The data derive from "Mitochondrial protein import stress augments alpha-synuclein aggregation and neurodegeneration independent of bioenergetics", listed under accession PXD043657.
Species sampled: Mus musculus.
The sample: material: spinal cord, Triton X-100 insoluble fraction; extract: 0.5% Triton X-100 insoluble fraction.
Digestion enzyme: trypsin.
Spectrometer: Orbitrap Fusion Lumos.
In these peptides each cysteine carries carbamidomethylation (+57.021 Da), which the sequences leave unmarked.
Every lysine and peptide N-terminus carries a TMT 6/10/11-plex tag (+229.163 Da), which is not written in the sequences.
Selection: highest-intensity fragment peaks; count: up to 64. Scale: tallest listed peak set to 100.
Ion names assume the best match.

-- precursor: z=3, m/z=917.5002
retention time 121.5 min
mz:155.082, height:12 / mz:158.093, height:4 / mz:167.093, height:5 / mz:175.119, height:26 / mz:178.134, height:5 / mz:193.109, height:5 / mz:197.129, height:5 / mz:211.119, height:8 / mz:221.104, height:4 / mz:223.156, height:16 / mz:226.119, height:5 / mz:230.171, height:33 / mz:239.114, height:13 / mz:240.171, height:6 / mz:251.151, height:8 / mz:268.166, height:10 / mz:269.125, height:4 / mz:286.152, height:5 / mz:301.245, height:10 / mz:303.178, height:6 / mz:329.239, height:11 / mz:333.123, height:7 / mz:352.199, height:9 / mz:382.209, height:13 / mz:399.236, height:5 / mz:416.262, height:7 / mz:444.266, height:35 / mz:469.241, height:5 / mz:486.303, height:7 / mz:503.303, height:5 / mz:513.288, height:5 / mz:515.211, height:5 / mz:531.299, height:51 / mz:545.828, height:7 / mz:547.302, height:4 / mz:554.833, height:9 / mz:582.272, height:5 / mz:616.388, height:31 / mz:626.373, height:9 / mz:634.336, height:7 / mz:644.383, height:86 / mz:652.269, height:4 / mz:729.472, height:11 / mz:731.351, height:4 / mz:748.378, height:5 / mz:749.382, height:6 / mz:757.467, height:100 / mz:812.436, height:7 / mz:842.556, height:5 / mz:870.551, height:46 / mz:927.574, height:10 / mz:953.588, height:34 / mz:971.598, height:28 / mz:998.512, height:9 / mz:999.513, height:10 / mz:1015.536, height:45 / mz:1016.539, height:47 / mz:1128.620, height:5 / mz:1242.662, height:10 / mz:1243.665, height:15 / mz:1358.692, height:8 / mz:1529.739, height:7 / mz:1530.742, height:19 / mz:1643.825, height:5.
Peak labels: 175.119 y1 | 303.178 y2 | 416.262 y3 | 547.302 y4 | 634.336 y5 | 748.378 y6 | 1015.536 y9 | 1128.620 y10 | 1242.662 y11 | 1529.739 y14 | 329.239 b1 | 444.266 b2 | 531.299 b3 | 644.383 b4 | 757.467 b5 | 870.551 b6 | 971.598 b7 | 554.833 b8 2+ | 158.093 y1-NH3 | 286.152 y2-NH3 | 399.236 y3-NH3 | 731.351 y6-NH3 | 998.512 y9-NH3 | 513.288 b3-H2O | 626.373 b4-H2O | 953.588 b7-H2O | 545.828 b8-H2O 2+ | 301.245 a1 | 503.303 a3 | 616.388 a4 | 729.472 a5 | 842.556 a6 | 155.082 int(PG) | 211.119 int(TH-CO) | 221.104 int(TH-H2O) | 223.156 int(HI-CO) | 239.114 int(TH) | 251.151 int(HI) | 268.166 int(LPG) | 333.123 int(NSM) | 352.199 int(LTH) | 382.209 int(NLPG) | 469.241 int(PGINS) | 230.171 intact tag | 999.513 y9-NH3 isotope | 1016.539 y9 isotope | 1243.665 y11 isotope
Suggested sequence: VDSILLTHIGDDNLPGINSMLQR (99%)
Mods: only the fixed ones
Chemical formula: C116[13C]4H201N32[15N]O38S
Precursor error: +5.5 ppm
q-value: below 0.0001
Protein: Microtubule-associated protein 1B (Map1b, P14873)
Observed mass: 2749.479 Da